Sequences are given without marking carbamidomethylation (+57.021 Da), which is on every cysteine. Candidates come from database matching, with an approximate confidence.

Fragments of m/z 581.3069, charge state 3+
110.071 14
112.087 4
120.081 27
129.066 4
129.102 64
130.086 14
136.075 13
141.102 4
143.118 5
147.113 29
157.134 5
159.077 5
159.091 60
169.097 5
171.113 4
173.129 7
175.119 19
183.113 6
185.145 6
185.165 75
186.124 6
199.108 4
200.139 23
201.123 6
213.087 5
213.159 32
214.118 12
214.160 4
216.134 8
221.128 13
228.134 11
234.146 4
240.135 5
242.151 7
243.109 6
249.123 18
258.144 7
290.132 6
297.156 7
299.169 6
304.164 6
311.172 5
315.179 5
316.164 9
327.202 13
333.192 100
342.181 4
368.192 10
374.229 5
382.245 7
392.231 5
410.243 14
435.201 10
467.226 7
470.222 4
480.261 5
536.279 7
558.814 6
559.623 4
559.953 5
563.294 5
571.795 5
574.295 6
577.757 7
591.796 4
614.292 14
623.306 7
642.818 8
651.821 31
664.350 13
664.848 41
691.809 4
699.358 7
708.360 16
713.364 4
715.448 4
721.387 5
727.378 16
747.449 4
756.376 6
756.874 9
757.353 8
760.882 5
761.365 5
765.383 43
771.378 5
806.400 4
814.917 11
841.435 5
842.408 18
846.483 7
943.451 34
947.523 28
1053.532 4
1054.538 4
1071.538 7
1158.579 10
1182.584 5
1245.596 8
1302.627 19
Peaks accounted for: 185.165 [a2], 765.383 [y13++], 943.451 [y7], 213.159 [b2], 651.821 [y11++], 120.081 [imm. F], 1302.627 [y11], 175.119 [y1], 842.408 [y6], 727.378 [y5], 708.360 [y12++], 614.292 [y4], 327.202 [b3], 136.075 [imm. Y], 814.917 [y14++], 1158.579 [y9], 756.874 [y13-NH3++], 642.818 [y11-H2O++], 536.279 [y8++], 258.144 [int. LGS], 699.358 [y12-H2O++], 1071.538 [y8], 623.306 [y10++], 467.226 [y3], 304.164 [y2], 756.376 [y13-H2O++], 240.135 [int. LGS-H2O], 1054.538 [y8-H2O 13C], 112.087 [imm. R-NH3], 1053.532 [y8-H2O], 806.400 [y14-NH3++]
What it could be: {"IVNLGSSKTDLFYER": "near certain"}
Elemental formula: C78H124N20O25; Theoretical neutral mass: 1740.9046 Da; Error: -3.3 ppm; Cleavages seen: 14 of 14; Protein: PHD finger-like domain-containing protein 5A (PHF5A, Q7RTV0); Protein positions: 88-102; Measured neutral mass: 1740.899 Da; Residues whose order the peaks leave open: none

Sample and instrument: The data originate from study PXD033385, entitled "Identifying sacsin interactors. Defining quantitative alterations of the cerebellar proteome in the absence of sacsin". The study's record names Homo sapiens and Mus musculus. Sample details: strain: C57BL/6; material: cerebellum; genotype: Sacs knockout; extract: whole tissue lysate (8 M urea); method: Orbitrap Exploris 480. Digestion: trypsin. Fragmentation type: HCD.